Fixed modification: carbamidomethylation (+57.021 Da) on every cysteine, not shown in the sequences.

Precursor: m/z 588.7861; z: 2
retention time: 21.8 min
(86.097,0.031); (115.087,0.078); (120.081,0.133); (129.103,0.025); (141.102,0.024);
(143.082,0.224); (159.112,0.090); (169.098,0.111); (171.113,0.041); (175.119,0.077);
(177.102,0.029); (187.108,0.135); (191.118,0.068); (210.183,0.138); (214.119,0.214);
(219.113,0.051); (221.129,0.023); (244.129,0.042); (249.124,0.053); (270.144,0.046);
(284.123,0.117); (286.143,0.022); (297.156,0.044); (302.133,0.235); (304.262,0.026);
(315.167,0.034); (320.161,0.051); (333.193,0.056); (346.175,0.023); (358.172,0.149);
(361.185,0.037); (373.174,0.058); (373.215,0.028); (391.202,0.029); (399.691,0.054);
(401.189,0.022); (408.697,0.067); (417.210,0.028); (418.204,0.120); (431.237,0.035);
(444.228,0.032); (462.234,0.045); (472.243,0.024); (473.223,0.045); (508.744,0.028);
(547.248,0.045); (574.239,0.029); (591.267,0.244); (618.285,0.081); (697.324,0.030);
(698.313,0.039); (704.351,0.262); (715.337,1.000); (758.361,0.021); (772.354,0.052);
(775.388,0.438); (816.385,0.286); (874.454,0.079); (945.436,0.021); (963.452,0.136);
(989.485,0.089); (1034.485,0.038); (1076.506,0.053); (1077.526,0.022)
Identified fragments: 175.119 [y1 +R]; 418.204 [y4 +GGE]; 547.248 [y5 +E]; 618.285 [y6 +A]; 715.337 [y7 +P]; 358.172 [y7++]; 408.697 [y8++ +T]; 963.452 [y9 +F]; 1034.485 [y10 +A]; 143.082 [b2 +AA]; 214.119 [b3 +A]; 361.185 [b4 +F]; 462.234 [b5 +T]; 816.385 [b9]; 697.324 [y7-H2O]; 698.313 [y7-NH3]; 399.691 [y8-H2O++]; 945.436 [y9-H2O]; 473.223 [y9-H2O++]; 508.744 [y10-H2O++]; 444.228 [b5-H2O]; 115.087 [a2]; 333.193 [a4]; 141.102 [int(PA-CO)]; 169.098 [int(PA)]; 191.118 [int(AF-CO)]; 219.113 [int(AF)]; 221.129 [int(FT-CO)]; 249.124 [int(FT)]; 270.144 [int(TPA)]; 320.161 [int(AFT)]; 346.175 [int(FTP)]; 417.210 [int(AFTP)]; 120.081 [imm(F)]
Assignment: AAAFTPAEGGER
Posterior probability: 99%
Chemical formula: C50H77N15O18; Theoretical neutral mass: 1175.5571 Da; Backbone bonds with an ion: 9 of 11; From protein: Deoxyuridine 5'-triphosphate nucleotidohydrolase (TGGT1_233140, S7WJC8); Residues: 53-64; Residues whose order the peaks leave open: G10-E11

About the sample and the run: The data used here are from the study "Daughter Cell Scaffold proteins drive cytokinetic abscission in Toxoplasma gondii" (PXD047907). Species: Toxoplasma gondii GT1. The study characterises Daughter Cell Scaffold proteins (DCS1, DCS2, PP2A-B2/DCS3) needed for cytokinetic abscission in Toxoplasma gondii tachyzoites. HA-tagged auxin-degradable strains and the parental Tir1 strain were used in anti-HA co-immunoprecipitations, with input and bound fractions analysed by mass spectrometry to find interacting partners. Conditions of this sample: material: tachyzoites. Protease for the digest: trypsin. Measurements were performed with Q Exactive as the instrument.